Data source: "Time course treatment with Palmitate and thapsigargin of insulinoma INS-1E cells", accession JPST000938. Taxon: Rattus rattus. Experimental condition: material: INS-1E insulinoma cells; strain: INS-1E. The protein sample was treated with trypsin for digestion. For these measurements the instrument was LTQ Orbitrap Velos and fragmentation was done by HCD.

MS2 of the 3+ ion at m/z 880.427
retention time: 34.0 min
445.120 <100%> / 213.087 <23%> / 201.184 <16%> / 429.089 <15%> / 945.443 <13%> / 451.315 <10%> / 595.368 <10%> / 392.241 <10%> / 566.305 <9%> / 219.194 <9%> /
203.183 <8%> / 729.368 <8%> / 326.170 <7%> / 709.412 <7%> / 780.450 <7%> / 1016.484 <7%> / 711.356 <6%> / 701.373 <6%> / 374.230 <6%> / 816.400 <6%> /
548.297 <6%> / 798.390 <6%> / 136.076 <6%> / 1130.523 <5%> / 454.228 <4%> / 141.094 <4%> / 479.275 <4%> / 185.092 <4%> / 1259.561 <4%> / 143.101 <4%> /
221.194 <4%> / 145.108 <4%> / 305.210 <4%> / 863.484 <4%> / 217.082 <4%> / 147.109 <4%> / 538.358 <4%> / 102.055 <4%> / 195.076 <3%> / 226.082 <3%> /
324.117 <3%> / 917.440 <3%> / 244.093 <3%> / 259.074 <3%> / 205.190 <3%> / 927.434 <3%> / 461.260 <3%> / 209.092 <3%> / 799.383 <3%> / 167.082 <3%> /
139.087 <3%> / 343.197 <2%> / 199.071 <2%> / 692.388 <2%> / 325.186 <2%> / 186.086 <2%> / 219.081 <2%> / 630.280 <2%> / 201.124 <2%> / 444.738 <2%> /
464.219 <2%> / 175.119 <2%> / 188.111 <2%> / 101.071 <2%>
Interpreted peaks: y1+ 451.315, y3+ 595.368, y4+ 709.412, y5+ 780.450, b1+ 392.241, b2+ 479.275, b3+ 566.305, b4+ 729.368, b5+ 816.400, b6+ 945.443, b7+ 1016.484, b8+ 1130.523, b9+ 1259.561, y4-NH3+ 692.388, y6-CH4SO+ 863.484, b2-H2O+ 461.260, b3-H2O+ 548.297, b4-H2O+ 711.356, b5-H2O+ 798.390, b6-H2O+ 927.434, a4+ 701.373, a6+ 917.440, int(PDL) 326.170, int(PDLQ) 454.228, Q immonium 101.071, E immonium 102.055, Y immonium 136.076, cleaved tag 305.210, b5-H2O+ M+1 799.383
Best hit: [iTRAQ8plex]-SSSYSEANEPDLQM[Oxidation]ANGSK[iTRAQ8plex]
ID confidence: 99%
Close rivals: nothing close
Intensity explained: 39% | Bonds covered: 13 of 18 | Observed mass: 2638.259 Da | Order not fixed by the main ion series: P10-M14, G17-S18